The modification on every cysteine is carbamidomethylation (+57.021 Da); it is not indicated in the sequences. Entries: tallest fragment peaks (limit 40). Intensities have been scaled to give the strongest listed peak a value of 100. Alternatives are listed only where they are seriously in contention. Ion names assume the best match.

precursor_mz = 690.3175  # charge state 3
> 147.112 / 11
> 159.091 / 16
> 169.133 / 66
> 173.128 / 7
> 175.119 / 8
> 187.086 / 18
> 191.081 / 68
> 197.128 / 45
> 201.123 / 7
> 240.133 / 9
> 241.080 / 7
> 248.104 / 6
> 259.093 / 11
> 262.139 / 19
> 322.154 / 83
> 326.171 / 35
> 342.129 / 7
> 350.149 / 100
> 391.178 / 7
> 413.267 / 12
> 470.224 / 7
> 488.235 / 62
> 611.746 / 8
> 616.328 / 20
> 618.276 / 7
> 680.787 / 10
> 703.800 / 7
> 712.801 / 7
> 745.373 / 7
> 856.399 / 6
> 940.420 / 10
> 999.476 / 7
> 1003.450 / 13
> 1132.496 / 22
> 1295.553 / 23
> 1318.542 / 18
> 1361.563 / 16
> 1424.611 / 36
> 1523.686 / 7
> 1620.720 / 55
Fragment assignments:
147.112,y1 +K
262.139,y2 +D
391.178,y3 +E
488.235,y4 +P
616.328,y5 +K
745.373,y6 +E
1003.450,y8 +EE
1132.496,y9 +E
1295.553,y10 +Y
1424.611,y11 +E
712.801,y11++
1523.686,y12 +V
1620.720,y13 +P
350.149,b2 +YW
187.086,y3-H2O++
470.224,y4-H2O
856.399,y7-H2O
703.800,y11-H2O++
322.154,a2
169.133,int(VP-CO)
197.128,int(VP)
241.080,int(EE-H2O)
259.093,int(EE)
326.171,int(PVE)
342.129,int(PED)
618.276,int(PVEYE)
159.091,imm(W)
Suggested sequence: YWVPVEYEEEEKPEDK
How sure: 99%
Lower-ranked matches: none in contention
Modifications: none
Chemical formula: C95H133N19O33
Monoisotopic mass: 2067.9313 Da
Precursor error: -0.3 ppm
Matched intensity: 79%
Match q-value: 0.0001
From protein: Protein flightless-1 homolog (Flii, Q5RKI5)
Location: 940-955
Species: Rattus norvegicus
Observed mass: 2067.931 Da
Order not shown by the fragments: Y1-W2

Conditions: The sample material stems from Rattus norvegicus. The sample: material: bone marrow mesenchymal stem cells (lysate); pull-down: anti-IPO7 antibody; extract: immunoprecipitate. Proteins were cut into peptides with trypsin. Recorded on Q Exactive. Fragments with a clear isotope pattern were recalculated as singly charged ions.